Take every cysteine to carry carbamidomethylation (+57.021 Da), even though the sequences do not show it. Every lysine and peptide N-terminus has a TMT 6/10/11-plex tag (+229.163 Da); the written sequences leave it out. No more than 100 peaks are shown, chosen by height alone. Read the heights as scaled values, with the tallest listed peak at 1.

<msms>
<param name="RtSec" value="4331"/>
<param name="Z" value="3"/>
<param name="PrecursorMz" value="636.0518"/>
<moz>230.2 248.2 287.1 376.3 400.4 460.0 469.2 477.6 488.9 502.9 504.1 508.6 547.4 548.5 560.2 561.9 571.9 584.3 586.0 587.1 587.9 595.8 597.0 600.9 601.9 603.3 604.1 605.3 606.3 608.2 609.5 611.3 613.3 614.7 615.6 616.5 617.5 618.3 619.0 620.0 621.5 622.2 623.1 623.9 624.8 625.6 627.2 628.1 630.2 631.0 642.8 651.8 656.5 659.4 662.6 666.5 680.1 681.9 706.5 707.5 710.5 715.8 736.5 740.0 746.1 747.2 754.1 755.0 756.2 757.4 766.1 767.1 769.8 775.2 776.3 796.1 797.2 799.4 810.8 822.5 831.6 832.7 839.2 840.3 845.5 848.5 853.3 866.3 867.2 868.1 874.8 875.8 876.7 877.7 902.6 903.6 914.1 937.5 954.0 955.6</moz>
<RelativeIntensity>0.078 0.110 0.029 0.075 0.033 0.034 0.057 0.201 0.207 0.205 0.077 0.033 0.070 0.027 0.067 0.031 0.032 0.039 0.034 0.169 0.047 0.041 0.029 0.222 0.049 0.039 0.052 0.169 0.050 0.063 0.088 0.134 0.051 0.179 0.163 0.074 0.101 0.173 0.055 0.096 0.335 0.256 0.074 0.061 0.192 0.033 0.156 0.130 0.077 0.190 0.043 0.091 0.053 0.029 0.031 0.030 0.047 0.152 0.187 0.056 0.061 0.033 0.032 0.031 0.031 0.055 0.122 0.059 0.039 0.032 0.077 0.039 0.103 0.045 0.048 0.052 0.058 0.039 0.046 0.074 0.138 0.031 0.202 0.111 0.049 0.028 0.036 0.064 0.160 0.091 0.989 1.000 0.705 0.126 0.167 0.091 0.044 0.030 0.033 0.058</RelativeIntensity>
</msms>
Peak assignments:
376.3  y1
400.4  b2
502.9  b5++
600.9  b7++
605.3  y3
606.3  y3 M+1
621.5  y7-H2O++
651.8  b8++
706.5  y4
707.5  y4 M+1
754.1  y9++
902.6  y6
903.6  y6 M+1
Ranking: {"GISCKPVTQTK": "confident"}
Elemental formula: C75[13C]12H151N18[15N]3O23S; Mass error: +0.5 ppm; Share of listed intensity explained: 16%; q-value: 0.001; Protein's organism: Homo sapiens; Residues the ladder does not order: G1-I2, S3-K5, P6-V7, Q9-T10

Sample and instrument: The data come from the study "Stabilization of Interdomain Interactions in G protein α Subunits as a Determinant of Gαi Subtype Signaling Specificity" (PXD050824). The analysed material came from Homo sapiens. Digestion protease: trypsin. Tandem mass spectra were obtained on Orbitrap Fusion by means of CID fragmentation. Expect fragment mass errors of up to 0.5 m/z.